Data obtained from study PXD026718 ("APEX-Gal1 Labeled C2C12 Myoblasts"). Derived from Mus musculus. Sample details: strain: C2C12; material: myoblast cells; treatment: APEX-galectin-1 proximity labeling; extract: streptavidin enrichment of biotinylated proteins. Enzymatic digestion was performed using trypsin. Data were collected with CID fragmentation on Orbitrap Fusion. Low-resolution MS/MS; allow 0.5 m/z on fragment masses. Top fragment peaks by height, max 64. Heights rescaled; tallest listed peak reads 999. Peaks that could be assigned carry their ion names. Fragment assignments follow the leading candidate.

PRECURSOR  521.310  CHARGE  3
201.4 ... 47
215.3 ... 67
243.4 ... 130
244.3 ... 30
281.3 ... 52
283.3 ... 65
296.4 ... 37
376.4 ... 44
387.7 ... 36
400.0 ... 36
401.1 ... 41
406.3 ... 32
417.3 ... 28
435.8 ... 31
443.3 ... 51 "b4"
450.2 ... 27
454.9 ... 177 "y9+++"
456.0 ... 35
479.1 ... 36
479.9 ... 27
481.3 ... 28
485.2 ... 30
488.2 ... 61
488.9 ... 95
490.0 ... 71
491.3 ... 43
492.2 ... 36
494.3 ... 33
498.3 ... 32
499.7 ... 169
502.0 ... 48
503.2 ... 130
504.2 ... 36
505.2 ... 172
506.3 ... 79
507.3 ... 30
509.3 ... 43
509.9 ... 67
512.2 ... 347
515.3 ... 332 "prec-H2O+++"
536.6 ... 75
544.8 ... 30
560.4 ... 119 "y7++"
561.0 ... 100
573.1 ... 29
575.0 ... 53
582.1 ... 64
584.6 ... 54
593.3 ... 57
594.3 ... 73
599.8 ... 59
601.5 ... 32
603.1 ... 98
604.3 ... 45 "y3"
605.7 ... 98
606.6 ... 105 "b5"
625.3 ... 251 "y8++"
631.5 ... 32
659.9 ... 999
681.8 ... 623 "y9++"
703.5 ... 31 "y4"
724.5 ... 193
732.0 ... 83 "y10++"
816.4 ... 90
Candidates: {"VTLEYRPVIDK[+229.1629]": "99%"}
Mods: a TMT 6/10/11-plex tag on K11
Molecular formula: C69[13C]4H121N16[15N]O20
Calculated mass: 1560.9078 Da
Matched intensity: 29%
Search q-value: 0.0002
Protein's organism: Mus musculus
Residues whose order the peaks leave open: R6-P7, I9-K11